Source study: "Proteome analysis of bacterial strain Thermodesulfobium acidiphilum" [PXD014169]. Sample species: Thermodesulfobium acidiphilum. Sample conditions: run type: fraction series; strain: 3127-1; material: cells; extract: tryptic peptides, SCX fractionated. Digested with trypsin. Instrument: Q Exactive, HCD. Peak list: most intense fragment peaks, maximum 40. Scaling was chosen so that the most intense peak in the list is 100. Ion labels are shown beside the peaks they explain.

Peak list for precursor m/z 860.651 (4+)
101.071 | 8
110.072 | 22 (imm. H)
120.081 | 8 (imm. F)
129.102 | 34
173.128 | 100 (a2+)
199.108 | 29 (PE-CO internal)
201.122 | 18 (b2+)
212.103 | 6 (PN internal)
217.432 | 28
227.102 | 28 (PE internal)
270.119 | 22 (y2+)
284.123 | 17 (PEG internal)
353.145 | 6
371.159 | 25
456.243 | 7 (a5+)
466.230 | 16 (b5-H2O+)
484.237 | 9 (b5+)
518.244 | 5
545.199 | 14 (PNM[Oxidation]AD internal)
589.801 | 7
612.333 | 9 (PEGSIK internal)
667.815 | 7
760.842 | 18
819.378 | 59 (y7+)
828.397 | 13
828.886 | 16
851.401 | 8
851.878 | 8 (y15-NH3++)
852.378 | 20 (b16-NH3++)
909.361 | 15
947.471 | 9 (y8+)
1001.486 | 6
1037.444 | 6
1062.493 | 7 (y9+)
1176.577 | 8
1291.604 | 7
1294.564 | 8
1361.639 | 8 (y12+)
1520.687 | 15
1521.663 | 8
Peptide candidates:
1) TVPEGSIKPYEGFEADPNM[Oxidation]ADLDKPGFFTHN (80%)
2) TVPEGSIKP[Oxidation]YEGFEADPNMADLDKPGFFTHN (5%)
The fragments leave the site open.
Measured neutral mass: 3438.575 Da